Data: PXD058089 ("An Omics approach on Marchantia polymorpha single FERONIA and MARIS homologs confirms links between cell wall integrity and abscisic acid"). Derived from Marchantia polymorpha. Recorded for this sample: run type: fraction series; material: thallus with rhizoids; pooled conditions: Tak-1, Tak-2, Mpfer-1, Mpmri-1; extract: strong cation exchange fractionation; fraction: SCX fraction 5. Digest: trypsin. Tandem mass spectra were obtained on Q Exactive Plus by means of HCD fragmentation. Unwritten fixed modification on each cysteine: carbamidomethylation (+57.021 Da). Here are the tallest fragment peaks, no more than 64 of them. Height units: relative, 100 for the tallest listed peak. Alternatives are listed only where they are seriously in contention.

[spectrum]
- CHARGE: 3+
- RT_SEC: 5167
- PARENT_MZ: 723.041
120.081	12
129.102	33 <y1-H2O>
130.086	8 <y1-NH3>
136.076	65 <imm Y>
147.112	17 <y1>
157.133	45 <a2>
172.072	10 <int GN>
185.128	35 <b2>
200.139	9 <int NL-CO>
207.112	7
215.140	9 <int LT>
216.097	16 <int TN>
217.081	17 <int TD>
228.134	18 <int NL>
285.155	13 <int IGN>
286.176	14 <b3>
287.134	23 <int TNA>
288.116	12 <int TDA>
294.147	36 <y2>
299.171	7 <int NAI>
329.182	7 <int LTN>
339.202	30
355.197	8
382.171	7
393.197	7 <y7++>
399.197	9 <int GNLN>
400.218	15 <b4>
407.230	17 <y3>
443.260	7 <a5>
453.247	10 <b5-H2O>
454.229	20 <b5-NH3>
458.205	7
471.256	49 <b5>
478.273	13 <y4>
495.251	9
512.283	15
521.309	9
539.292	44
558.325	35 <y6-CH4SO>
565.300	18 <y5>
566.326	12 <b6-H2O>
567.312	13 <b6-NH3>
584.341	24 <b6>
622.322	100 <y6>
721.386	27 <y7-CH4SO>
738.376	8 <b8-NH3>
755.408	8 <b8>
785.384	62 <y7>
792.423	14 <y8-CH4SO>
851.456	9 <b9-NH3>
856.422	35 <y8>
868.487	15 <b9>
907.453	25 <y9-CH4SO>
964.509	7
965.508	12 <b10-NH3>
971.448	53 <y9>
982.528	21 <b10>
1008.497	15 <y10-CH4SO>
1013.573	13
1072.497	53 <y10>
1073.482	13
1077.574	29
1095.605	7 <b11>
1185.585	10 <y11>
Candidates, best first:
1) ALTNAIGNLNLTDAYGSALM(ox)K, confident, 99%
Modified residues: oxidation on M20 | Calculated mass: 2166.0991 Da | Matched intensity: 84% | Backbone bonds with an ion: 18 of 20 | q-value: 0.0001 | Protein: Alpha-1,4 glucan phosphorylase (AXG93_1335s1250, A0A176W7D3) | Protein positions: 105-125 | Protein's organism: Marchantia polymorpha